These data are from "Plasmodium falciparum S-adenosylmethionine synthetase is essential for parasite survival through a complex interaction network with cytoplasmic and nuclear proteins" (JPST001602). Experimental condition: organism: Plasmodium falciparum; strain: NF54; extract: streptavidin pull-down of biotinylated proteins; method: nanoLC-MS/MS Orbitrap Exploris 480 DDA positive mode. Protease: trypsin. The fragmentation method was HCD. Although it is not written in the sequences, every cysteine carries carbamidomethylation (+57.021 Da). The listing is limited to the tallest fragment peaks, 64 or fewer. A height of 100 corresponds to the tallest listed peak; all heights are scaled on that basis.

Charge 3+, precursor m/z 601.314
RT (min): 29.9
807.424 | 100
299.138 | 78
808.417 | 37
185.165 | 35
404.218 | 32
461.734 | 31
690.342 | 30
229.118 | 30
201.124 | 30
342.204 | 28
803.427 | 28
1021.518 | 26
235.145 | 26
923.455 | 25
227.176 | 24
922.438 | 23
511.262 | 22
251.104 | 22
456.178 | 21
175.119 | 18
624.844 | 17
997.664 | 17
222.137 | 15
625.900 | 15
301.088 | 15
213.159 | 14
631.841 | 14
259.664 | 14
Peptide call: YYEVILVDPNHNAVR (0.90)
Explained intensity: 65%
Bonds covered: 5 of 14
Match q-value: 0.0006
Precursor neutral mass: 1800.920 Da
Order taken from the database: Y1-E3, V4-L6, P9-V14
Fragment ions: y1 (175.119); internal VI-CO (185.165); internal EV-CO (201.124); internal VI (213.159); internal IL (227.176); internal EV (229.118); a2 (299.138); internal EVI (342.204); y7++ (404.218); b3 (456.178); y8++ (461.734); y9++ (511.262); y7 (807.424); y8 (922.438); y9 (1021.518)